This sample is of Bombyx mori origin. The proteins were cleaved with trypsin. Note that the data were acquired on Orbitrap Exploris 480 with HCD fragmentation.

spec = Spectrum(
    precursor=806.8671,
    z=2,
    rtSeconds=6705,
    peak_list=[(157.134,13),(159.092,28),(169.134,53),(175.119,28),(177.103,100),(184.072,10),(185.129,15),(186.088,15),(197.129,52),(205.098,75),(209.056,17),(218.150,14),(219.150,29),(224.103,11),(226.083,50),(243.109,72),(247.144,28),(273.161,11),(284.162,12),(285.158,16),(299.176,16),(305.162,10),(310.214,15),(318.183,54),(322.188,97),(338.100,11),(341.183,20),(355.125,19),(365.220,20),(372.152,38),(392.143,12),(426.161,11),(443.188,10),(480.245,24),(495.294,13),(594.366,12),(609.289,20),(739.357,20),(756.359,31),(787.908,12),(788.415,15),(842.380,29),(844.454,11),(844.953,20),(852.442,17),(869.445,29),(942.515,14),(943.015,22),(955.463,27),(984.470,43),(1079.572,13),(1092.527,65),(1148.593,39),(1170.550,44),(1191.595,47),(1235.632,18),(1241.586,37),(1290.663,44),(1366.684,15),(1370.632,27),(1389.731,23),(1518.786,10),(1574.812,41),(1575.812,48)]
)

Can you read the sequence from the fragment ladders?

The uncharged mass of the precursor at m/z 806.8671 (2+) is 1611.720 Da.

For the y series, read from the C-terminus and start from water plus a proton (19.018):
y2 218.150: +199.132 = a mass that would fit A + K
y3 365.220: +147.070 = F
y4 480.245: +115.025 = D
y5 609.289: +129.044 = E
y6 756.359: +147.070 = F
y7 869.445: +113.086 = L/I
y8 984.470: +115.025 = D
y9 1170.550: +186.080 = W
y10 1241.586: +71.036 = A
y11 1370.632: +129.046 = E
Spacing between the final y ion and MH+: 242.09 = a mass that would fit N + Q

b ions read from the N-terminal end; the starting point is a proton (1.007):
b2 243.109: +242.102 = a mass that would fit N + Q
b3 372.152: +129.043 = E
b4 443.188: +71.036 = A

What the steps support is [gap 242.102]EAWDLFEDF[gap 199.132]; they leave the rest open. Each L may be isoleucine.

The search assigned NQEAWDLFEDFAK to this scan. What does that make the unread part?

NQ accounts for the 242.102 gap (calc. 242.102).
AK accounts for the 199.132 gap (calc. 199.132).
Total: 1611.721 Da calculated, 1611.720 Da from the precursor.

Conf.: 99%
Fragment assignments: 159.092 immonium W; 218.150 y2+; 226.083 b2-NH3+; 243.109 b2+; 355.125 b3-NH3+; 365.220 y3+; 372.152 b3+; 426.161 b4-NH3+; 443.188 b4+; 480.245 y4+; 609.289 y5+; 756.359 y6+; 869.445 y7+; 984.470 y8+; 1170.550 y9+; 1241.586 y10+; 1370.632 y11+
Apparently also in the isolation window: GFLAGSPVIGQVVVHLNQYDFR, charge 3, m/z 806.10; its peaks: 175.119 y1+; 205.098 b2+; 318.183 b3+; 322.188 y2+; 842.380 y6+; 955.463 y7+; 1092.527 y8+; 1191.595 y9+; 1290.663 y10+; 1389.731 y11+; 1574.812 y13+